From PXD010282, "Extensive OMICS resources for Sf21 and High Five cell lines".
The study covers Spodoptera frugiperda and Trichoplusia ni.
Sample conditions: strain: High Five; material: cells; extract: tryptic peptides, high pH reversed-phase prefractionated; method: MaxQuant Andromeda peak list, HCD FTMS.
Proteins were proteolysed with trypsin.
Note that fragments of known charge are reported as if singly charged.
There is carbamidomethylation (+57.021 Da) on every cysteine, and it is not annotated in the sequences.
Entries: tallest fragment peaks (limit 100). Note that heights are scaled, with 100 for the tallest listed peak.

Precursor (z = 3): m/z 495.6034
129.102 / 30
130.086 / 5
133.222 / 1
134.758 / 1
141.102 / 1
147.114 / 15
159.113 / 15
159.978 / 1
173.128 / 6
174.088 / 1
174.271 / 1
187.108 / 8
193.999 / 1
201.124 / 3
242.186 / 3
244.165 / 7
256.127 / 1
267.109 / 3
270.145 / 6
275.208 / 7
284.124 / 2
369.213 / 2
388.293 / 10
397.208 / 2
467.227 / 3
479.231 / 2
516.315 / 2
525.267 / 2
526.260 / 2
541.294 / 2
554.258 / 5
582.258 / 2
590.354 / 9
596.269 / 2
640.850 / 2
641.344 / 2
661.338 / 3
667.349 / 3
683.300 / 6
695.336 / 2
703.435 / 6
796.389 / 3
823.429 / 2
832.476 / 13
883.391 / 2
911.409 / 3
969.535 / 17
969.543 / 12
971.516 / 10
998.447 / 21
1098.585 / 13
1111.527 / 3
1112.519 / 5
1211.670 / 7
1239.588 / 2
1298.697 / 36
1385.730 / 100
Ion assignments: y12 = 1385.730 | y11 = 1298.697 | y1-H2O = 129.102 | y8 = 969.535 | a2 = 159.113 | y1 = 147.114 | y9 = 1098.585 | y7 = 832.476 | y3 = 388.293 | y5 = 590.354 | b2 = 187.108 | y10 = 1211.670 | y2 = 275.208 | y6 = 703.435 | int. SL-CO = 173.128 | y1-NH3 = 130.086 | int. EH = 267.109 | int. LK = 242.186 | int. SL = 201.124 | int. SLEH = 467.227 | b12-NH3++ = 661.338 | y11-NH3++ = 641.344 | b4-H2O = 369.213 | y11-H2O++ = 640.850 | b3-H2O = 256.127
Best match: VSSLEHEISDLKK
How sure: 99%
Could also be: none
Modified residues: none | Molecular formula: C64H109N17O23 | Theoretical neutral mass: 1483.7882 Da | Precursor mass error: +0.1 ppm | Matched intensity: 73% | Backbone bonds with an ion: 11 of 12 | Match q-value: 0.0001 | Species: Trichoplusia ni | Observed mass: 1483.788 Da | Residues whose order the peaks leave open: S9-D10